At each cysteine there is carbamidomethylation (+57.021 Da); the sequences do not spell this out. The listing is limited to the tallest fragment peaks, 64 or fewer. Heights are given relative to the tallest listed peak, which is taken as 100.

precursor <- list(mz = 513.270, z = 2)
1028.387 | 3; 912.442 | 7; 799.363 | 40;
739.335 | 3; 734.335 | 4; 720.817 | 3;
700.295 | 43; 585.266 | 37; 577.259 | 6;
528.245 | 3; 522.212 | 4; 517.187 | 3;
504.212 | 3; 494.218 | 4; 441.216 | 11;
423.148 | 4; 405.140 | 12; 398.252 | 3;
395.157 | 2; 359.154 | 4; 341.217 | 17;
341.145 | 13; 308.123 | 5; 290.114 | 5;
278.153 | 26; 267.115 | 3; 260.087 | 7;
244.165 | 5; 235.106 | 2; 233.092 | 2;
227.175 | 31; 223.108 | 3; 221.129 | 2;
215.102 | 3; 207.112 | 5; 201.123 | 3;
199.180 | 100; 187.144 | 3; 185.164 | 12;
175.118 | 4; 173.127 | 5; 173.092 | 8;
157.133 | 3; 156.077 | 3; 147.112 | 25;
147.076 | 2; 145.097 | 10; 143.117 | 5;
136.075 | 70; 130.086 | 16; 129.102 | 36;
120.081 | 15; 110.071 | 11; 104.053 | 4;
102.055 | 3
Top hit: ILVN(+0.98)GSYMK, very strong, 99%
Backbone bonds with an ion: 8 of 8
Residues whose order the peaks leave open: none
Identified fragments: 104.05 Imm-M | 129.10 y1-H2O | 130.09 y1-NH3 | 136.08 Imm-Y | 147.11 y1 | 199.18 a2 | 215.10 internal VN(+0.98) | 227.18 b2 | 260.09 internal N(+0.98)GS | 278.15 y2 | 290.11 internal GSY-H2O | 308.12 internal GSY | 359.15 internal VN(+0.98)GS | 423.15 internal N(+0.98)GSY | 441.22 y3 | 528.25 y4 | 585.27 y5 | 700.30 y6 | 799.36 y7 | 912.44 y8

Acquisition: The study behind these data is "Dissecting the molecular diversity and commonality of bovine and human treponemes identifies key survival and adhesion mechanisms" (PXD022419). Sample conditions: material: cell pellet. The digestion used trypsin. Measurements were performed with Q Exactive as the instrument.